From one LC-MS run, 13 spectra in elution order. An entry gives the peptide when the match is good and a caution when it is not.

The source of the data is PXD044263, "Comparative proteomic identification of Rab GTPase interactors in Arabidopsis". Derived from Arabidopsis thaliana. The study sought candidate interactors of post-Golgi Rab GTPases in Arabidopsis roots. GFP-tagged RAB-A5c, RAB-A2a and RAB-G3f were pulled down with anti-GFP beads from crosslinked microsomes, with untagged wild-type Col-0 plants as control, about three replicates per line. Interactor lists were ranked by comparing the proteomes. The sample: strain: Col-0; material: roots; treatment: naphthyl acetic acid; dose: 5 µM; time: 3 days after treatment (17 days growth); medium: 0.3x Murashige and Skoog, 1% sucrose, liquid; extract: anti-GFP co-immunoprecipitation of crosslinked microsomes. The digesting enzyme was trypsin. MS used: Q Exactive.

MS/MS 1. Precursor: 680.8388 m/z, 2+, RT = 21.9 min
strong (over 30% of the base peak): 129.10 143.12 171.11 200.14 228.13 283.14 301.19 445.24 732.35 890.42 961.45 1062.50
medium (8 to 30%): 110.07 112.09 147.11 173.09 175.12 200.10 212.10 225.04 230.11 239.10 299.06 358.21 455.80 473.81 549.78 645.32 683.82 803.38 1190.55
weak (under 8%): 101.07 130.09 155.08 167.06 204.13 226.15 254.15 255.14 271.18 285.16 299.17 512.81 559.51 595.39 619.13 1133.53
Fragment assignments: no assignments
Peptide call: not identified

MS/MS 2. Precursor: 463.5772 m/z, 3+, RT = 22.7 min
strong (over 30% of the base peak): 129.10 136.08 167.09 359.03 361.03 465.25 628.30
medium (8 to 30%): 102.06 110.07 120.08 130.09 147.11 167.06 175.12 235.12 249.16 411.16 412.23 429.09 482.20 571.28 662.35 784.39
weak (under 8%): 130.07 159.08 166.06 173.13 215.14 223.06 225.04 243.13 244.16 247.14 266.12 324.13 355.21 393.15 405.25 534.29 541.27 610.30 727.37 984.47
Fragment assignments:
147.11 y1
412.23 y3
541.27 y4
628.30 y5
727.37 y6
784.39 y7
984.47 y9
405.25 b3
534.29 b4
662.35 b6
129.10 y1-H2O
130.09 y1-NH3
610.30 y5-H2O
393.15 internal SEH(cam)-H2O
411.16 internal SEH(cam)
482.20 internal SEH(cam)A
102.06 E immonium
110.07 H immonium
136.08 Y immonium
Peptide call: KYIEAGVSEH(cam)AK
ID confidence: low
Next best: KYIEAGVSE(cam)HAK, very low

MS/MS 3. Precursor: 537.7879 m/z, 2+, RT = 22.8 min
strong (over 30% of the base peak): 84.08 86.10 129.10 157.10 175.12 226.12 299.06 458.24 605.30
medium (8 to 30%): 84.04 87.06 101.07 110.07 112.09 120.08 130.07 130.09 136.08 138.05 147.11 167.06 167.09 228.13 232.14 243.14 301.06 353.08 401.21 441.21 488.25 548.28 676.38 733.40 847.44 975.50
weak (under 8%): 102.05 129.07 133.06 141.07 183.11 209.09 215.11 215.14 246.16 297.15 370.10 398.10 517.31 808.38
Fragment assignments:
175.12 y1
458.24 y3
605.30 y4
733.40 y5
847.44 y6
975.50 y8
488.25 y8(2+)
157.10 b2
228.13 b3
441.21 y3-NH3
129.10 a2
101.07 internal GA-CO
129.07 internal GA
243.14 internal NK
84.08 K-NH3 immonium
87.06 N immonium
112.09 R-NH3 immonium
120.08 F immonium
Peptide call: VGANKFPE(cam)R
ID confidence: moderate

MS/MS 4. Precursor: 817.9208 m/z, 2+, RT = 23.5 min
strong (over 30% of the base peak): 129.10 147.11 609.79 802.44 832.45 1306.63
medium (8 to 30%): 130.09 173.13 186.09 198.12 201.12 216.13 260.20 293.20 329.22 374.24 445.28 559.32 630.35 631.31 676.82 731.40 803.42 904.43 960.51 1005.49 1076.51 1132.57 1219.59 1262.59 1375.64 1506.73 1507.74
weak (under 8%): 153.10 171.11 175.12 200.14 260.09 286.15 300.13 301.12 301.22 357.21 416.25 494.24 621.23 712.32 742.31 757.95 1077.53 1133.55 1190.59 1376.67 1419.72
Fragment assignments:
147.11 y1
260.20 y2
374.24 y3
445.28 y4
559.32 y5
630.35 y6
731.40 y7
832.45 y8
960.51 y9
1132.57 y10
1219.59 y11
1306.63 y12
1419.72 y13
1506.73 y14
216.13 b2
329.22 b3
416.25 b4
904.43 b8
1005.49 b9
1076.51 b10
631.31 b12(2+)
1375.64 b13
129.10 y1-H2O
130.09 y1-NH3
357.21 y3-NH3
198.12 b2-H2O
494.24 b9-H2O(2+)
301.22 a3
173.13 internal SI-CO
186.09 internal AN
201.12 internal SI
260.09 internal SD(cam)
300.13 internal NAN
301.12 internal D(cam)Q
1507.74 y14 M+1
Peptide call: KSISSD(cam)QTTANANIK
ID confidence: high
Monoisotopic mass: 1633.8271 Da | Precursor mass error: -0.0 ppm | Bond coverage: 14 of 14 | Stretches of unproven order: none

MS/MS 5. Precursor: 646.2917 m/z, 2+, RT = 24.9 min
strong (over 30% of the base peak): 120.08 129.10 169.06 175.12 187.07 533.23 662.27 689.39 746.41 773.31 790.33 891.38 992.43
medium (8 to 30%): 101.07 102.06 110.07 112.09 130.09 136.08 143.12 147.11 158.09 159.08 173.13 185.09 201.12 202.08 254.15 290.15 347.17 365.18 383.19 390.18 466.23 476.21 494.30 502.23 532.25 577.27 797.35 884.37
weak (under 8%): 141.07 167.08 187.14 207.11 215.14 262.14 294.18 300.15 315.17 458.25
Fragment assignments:
175.12 y1
347.17 y2
476.21 y3
533.23 y4
662.27 y5
790.33 y6
891.38 y7
992.43 y8
187.07 b2
300.15 b3
158.09 y1-NH3
773.31 y6-NH3
169.06 b2-H2O
383.19 b4-H2O
102.06 a1
159.08 a2
187.14 internal LT-CO
215.14 internal LT
101.07 Q immonium
112.09 R-NH3 immonium
Peptide call: EGLTTQEGED(cam)R
ID confidence: low
Next best: EGLTTQEGE(cam)DR, very low

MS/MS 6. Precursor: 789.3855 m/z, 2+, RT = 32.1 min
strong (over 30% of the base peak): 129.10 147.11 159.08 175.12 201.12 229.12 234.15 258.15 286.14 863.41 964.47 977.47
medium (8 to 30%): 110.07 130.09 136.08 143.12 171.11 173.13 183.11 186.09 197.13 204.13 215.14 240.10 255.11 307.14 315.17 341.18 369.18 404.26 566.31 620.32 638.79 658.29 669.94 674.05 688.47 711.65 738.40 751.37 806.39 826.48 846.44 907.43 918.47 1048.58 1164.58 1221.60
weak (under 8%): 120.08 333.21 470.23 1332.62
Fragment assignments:
147.11 y1
234.15 y2
333.21 y3
404.26 y4
620.32 y6
806.39 y7
863.41 y8
964.47 y9
1164.58 y11
1221.60 y12
229.12 b2
129.10 y1-H2O
130.09 y1-NH3
1332.62 y13-NH3
201.12 a2
258.15 internal GSL
Peptide call: VEQGSLTGE(cam)SEAVSK
ID confidence: moderate

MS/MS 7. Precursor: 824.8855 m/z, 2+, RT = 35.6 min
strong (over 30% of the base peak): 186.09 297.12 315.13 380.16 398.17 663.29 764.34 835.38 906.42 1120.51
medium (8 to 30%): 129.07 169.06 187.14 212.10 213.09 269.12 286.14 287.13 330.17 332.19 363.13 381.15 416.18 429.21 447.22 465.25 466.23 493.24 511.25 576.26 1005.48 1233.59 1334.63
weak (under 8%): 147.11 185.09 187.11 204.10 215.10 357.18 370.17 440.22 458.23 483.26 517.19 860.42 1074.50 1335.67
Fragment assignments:
147.11 y1
332.19 y3
447.22 y4
576.26 y5
663.29 y6
764.34 y7
835.38 y8
906.42 y9
1005.48 y10
1120.51 y11
1233.59 y12
1334.63 y13
315.13 b3
416.18 b4
429.21 y4-H2O
169.06 b2-H2O
297.12 b3-H2O
398.17 b4-H2O
511.25 b5-H2O
287.13 a3
186.09 internal GQ
187.11 internal DV-CO
215.10 internal DV
286.14 internal DVA
330.17 internal TID
357.18 internal DVAA
458.23 internal QTID
Peptide call: EGQTIDVAATSES(fo)NAK
ID confidence: high
Monoisotopic mass: 1647.7588 Da | Precursor mass error: -1.4 ppm | Bond coverage: 12 of 15 | Stretches of unproven order: E1-Q3, N14-A15

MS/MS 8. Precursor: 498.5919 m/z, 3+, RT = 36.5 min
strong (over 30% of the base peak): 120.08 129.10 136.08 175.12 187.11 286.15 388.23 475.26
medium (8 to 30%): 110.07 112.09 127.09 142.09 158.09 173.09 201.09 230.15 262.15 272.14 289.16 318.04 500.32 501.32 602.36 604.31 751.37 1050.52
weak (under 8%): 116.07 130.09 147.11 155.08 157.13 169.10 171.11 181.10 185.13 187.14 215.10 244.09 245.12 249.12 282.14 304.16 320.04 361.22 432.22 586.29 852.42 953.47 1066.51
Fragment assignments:
175.12 y1
262.15 y2
361.22 y3
475.26 y4
604.31 y5
751.37 y6
852.42 y7
953.47 y8
1050.52 y9
215.10 b2
158.09 y1-NH3
245.12 y2-NH3
586.29 y5-H2O
187.11 a2
230.15 internal TK
244.09 internal EN
249.12 internal TF
112.09 R-NH3 immonium
120.08 F immonium
Peptide call: DVTKPTTFENVSR
ID confidence: very high
Monoisotopic mass: 1492.7522 Da | Precursor mass error: +1.1 ppm | Bond coverage: 10 of 12 | Peptide ends: one end was not made by the enzyme | Stretches of unproven order: D1-V2, T3-K4

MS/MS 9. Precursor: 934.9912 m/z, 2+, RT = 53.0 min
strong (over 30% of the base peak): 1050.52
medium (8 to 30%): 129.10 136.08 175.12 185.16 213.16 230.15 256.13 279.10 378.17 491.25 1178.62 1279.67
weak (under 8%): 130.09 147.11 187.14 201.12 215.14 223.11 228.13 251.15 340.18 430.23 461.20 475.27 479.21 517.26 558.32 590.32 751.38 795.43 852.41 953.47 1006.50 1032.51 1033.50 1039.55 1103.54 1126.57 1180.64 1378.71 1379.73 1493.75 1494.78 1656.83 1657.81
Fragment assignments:
175.12 y1
475.27 y4
751.38 y6
953.47 y8
1050.52 y9
1178.62 y10
1279.67 y11
1493.75 y13
1656.83 y14
213.16 b2
491.25 b4
590.32 b5
1032.51 y9-H2O
1033.50 y9-NH3
185.16 a2
201.12 internal VT
230.15 internal TK
279.10 internal YD
378.17 internal VYD
479.21 internal YDVT
136.08 Y immonium
Peptide call: LVYDVTKPTTFENVSR
ID confidence: very high
Monoisotopic mass: 1867.9680 Da | Precursor mass error: -0.1 ppm | Bond coverage: 10 of 15 | Peptide ends: one end was not made by the enzyme | Stretches of unproven order: L1-V2, F11-E12, N13-S15

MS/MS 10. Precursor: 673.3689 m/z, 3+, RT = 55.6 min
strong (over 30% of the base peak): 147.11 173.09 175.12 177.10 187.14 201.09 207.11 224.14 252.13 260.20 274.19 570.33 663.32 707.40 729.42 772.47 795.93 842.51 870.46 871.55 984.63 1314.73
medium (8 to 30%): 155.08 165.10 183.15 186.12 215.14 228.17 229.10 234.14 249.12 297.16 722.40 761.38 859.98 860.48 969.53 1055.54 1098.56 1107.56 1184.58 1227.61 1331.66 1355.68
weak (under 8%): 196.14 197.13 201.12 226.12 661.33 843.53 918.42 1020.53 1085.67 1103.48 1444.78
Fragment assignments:
147.11 y1
260.20 y2
772.47 y6
871.55 y7
984.63 y8
1085.67 y9
1314.73 y11
722.40 y12(2+)
795.93 y13(2+)
859.98 y14(2+)
201.09 b2
761.38 b7
173.09 a2
860.48 y14(2+) M+1
Peptide call: AEVKFEGD(cam)TLVNRIELK
ID confidence: low
Next best: AEVKFE(cam)GDTLVNRIELK, very low

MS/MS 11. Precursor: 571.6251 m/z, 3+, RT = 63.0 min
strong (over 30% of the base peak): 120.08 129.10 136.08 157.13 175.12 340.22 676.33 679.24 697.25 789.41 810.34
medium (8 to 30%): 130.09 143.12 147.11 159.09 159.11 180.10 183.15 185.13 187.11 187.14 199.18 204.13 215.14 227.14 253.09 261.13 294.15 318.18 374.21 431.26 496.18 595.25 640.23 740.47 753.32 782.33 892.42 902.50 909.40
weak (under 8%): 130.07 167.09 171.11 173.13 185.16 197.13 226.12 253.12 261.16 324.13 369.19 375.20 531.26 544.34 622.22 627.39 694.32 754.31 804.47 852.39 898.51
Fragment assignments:
147.11 y1
261.16 y2
318.18 y3
431.26 y4
544.34 y5
253.09 b2
324.13 b3
496.18 b4
697.25 b6
810.34 b7
909.40 b8
129.10 y1-H2O
130.09 y1-NH3
740.47 y7-CH4SO
679.24 b6-H2O
374.21 internal IM(ox)L
Peptide call: DHAD(cam)SNIVIM(ox)LIGNK
ID confidence: moderate

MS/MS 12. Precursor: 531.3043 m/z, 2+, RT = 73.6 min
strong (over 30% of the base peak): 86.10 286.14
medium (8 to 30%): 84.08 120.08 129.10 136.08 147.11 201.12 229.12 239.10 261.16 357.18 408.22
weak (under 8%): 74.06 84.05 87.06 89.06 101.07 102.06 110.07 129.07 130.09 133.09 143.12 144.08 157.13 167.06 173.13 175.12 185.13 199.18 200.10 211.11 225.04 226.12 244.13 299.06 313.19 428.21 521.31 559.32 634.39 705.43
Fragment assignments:
147.11 y1
261.16 y2
408.22 y3
521.31 y4
634.39 y5
705.43 y6
229.12 b2
286.14 b3
357.18 b4
428.21 b5
129.10 y1-H2O
130.09 y1-NH3
244.13 y2-NH3
211.11 b2-H2O
201.12 a2
101.07 internal GA-CO
129.07 internal GA
157.13 internal AI-CO
185.13 internal AI
200.10 internal GAA
313.19 internal LGAA
84.08 K-NH3 immonium
86.10 L/I immonium
87.06 N immonium
120.08 F immonium
Peptide call: (fo)-SLGAAIIFNK
ID confidence: moderate
Next best: S(fo)LGAAIIFNK, very low

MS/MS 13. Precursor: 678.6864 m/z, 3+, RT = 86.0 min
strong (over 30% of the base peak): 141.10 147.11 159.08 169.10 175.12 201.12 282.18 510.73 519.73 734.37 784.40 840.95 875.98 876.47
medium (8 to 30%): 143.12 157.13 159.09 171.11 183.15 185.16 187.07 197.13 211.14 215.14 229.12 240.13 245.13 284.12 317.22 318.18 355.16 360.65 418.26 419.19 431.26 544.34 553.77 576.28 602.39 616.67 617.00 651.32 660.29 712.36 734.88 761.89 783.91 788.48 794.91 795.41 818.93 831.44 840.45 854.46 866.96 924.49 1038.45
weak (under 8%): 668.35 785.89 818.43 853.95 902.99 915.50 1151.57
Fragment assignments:
147.11 y1
317.22 y3
418.26 y4
602.39 y6
734.37 y14(2+)
783.91 y15(2+)
840.45 y16(2+)
875.98 y17(2+)
924.49 y18(2+)
616.67 y18(3+)
187.07 b2
284.12 b3
355.16 b4
201.12 y4-NH3(2+)
831.44 y16-H2O(2+)
866.96 y17-H2O(2+)
915.50 y18-H2O(2+)
159.08 a2
240.13 internal APA
282.18 internal PAL
617.00 y18(3+) M+1
840.95 y16(2+) M+1
876.47 y17(2+) M+1
Peptide call: DAPALVDLATGQEILATGIK, carrying a calcium ion in place of two protons (+37.947 Da) at an undetermined site
ID confidence: low